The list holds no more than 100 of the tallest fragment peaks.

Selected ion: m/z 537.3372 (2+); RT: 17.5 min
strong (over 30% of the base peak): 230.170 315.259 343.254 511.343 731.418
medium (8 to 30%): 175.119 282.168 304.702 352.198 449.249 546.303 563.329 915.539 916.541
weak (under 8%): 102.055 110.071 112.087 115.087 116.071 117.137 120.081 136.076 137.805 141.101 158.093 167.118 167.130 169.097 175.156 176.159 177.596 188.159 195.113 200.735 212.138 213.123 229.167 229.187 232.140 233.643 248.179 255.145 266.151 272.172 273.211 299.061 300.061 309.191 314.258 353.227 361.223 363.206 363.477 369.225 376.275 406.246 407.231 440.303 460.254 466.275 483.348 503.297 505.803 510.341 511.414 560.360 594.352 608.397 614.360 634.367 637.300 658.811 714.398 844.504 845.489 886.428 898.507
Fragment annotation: y7 = 731.418, tag ion = 230.170, b1 = 343.254, a1 = 315.259, b3 = 511.343, y5 = 563.329, y5-NH3 = 546.303, y1 = 175.119, y5^2 = 282.168, y3-NH3 = 352.198, y4-NH3 = 449.249, y4 = 466.275, y3 = 369.225, y6 = 634.367, y2-NH3 = 255.145, internal PA = 169.097, a3 = 483.348, immonium R-NH3 = 112.087, y2 = 272.172, b2 = 440.303, b4 = 608.397, internal PA-CO = 141.101, y4^2 = 233.643, internal PAP = 266.151, y1-NH3 = 158.093, internal PP = 195.113, y7-NH3 = 714.398, internal PP-CO = 167.118, internal PAPPP = 460.254
Proposed peptide: (tmt)-LPAPPPPR
How sure: fairly confident
Also possible: (tmt)-IPAPPPPR (doubtful)
The sequence fits with Ile and with Leu.
Modified residues: a TMT 6/10/11-plex tag on the N-terminus | Calculated mass: 1072.6596 Da | Matched intensity: 73% | Bonds covered: 7 of 7 | Neutral mass: 1072.660 Da

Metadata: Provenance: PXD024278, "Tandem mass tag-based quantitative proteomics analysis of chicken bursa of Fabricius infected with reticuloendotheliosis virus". The material is from Gallus gallus. Experimental condition: strain: specific-pathogen-free chicken; material: bursa of Fabricius; fraction: 5. Proteins were cut into peptides with trypsin. MS instrument: Q Exactive Plus | fragmentation: HCD.